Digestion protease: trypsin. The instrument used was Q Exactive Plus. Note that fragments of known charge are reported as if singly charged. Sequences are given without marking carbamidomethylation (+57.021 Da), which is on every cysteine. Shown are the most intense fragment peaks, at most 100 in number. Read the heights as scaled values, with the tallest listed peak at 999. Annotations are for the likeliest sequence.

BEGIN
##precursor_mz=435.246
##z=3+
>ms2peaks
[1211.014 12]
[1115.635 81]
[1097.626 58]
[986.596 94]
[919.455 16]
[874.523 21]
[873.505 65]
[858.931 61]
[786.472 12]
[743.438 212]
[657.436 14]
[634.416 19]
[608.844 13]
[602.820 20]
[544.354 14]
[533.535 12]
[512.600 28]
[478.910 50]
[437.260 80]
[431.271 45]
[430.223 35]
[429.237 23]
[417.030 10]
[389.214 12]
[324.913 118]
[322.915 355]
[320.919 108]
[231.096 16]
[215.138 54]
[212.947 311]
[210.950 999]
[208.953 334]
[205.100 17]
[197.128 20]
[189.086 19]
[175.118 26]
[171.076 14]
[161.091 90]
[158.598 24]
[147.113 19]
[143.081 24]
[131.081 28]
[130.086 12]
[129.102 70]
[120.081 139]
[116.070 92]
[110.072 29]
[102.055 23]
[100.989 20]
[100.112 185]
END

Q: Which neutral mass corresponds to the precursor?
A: That works out to 1302.716 Da: (m/z − 1.00728) × 3.

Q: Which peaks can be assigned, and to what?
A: E immonium = 102.055, a(2) = 161.091, b(2)-H2O = 171.076, y(1) = 175.118, b(2) = 189.086, p-H2O^3 = 429.237, y(3) = 431.271, y(7)^2 = 437.260, y(4) = 544.354, y(10)^2 = 608.844, y(5) = 657.436, y(6) = 786.472, y(7) = 873.505, y(8) = 986.596, y(9)-H2O = 1097.626, y(9) = 1115.635

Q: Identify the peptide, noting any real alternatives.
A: STEISELIKQR
Chance of being right: 0.99

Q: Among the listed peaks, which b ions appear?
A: b2.

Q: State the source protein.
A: ATP synthase subunit alpha (atpA, P0ABB2), residues 5 to 15.